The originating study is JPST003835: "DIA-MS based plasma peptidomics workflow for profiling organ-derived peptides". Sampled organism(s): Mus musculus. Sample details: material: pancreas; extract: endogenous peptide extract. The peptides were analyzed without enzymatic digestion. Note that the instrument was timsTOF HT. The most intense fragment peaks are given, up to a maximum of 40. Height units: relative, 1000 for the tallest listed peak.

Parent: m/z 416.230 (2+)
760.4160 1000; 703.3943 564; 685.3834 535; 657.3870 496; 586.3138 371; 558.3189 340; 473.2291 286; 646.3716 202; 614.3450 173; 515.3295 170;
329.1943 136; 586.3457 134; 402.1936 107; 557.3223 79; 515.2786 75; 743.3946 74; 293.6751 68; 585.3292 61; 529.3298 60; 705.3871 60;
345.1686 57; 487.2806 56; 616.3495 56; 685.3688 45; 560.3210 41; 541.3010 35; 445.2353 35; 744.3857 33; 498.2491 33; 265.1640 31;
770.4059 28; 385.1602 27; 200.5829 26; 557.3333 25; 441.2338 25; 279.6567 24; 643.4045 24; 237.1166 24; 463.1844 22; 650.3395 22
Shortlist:
  AGGMRIVQ [0.99]
Mods: none
Calculated mass: 830.4433 Da
Share of listed intensity explained: 75%
Protein: Death-associated protein 1 (Dap, Q91XC8)
Position in protein: 21-28
Residues whose order the peaks leave open: none
Peaks accounted for:
760.4160 1000 (y7); 703.3943 564 (y6); 685.3834 535 (b7); 657.3870 496 (a7); 586.3138 371 (b6); 558.3189 340 (a6); 473.2291 286 (b5); 646.3716 202 (y5); 614.3450 173 (unassigned); 515.3295 170 (y4);
329.1943 136 (unassigned); 586.3457 134 (unassigned); 402.1936 107 (internal GGMR); 557.3223 79 (unassigned); 515.2786 75 (unassigned); 743.3946 74 (y7-NH3); 293.6751 68 (unassigned); 585.3292 61 (unassigned); 529.3298 60 (unassigned); 705.3871 60 (unassigned);
345.1686 57 (internal GMR); 487.2806 56 (unassigned); 616.3495 56 (unassigned); 685.3688 45 (unassigned); 560.3210 41 (unassigned); 541.3010 35 (unassigned); 445.2353 35 (a5); 744.3857 33 (unassigned); 498.2491 33 (unassigned); 265.1640 31 (unassigned);
770.4059 28 (unassigned); 385.1602 27 (unassigned); 200.5829 26 (unassigned); 557.3333 25 (unassigned); 441.2338 25 (unassigned); 279.6567 24 (unassigned); 643.4045 24 (unassigned); 237.1166 24 (b5++); 463.1844 22 (unassigned); 650.3395 22 (unassigned)